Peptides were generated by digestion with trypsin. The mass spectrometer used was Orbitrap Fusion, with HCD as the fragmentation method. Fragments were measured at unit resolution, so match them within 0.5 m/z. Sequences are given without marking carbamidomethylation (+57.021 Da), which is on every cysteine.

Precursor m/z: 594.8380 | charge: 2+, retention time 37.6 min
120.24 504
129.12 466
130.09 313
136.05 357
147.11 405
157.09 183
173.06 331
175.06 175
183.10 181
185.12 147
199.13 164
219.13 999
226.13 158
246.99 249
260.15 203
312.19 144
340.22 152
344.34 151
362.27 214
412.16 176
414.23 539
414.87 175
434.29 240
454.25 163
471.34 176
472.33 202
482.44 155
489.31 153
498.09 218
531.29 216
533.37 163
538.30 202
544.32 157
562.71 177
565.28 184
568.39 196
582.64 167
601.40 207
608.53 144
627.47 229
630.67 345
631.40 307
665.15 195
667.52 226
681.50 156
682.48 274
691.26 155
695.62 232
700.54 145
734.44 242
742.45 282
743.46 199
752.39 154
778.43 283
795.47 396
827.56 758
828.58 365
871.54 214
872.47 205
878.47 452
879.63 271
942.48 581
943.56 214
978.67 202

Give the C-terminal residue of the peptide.
K, lysine.

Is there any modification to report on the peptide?
No.

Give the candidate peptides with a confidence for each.
VFDPEGKGVLK (confidence 0.98)

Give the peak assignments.
219.13 a2 | 827.56 y8 | 942.48 y9 | 414.23 y8^2 | 120.24 imm(F) | 129.12 y1-H2O | 147.11 y1 | 828.58 y8 M+1 | 246.99 b2 | 943.56 y9 M+1 | 362.27 b3 | 601.40 y6 | 260.15 y2 | 544.32 y5

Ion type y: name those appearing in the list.
y1, y2, y5, y6, y8 and y9.

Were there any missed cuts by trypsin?
1 skipped, after K7.

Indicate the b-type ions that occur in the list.
b2 and b3.

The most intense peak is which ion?
For m/z 219.13, the assignment is a2: the first 2 residues (VF), charge 1+, minus CO.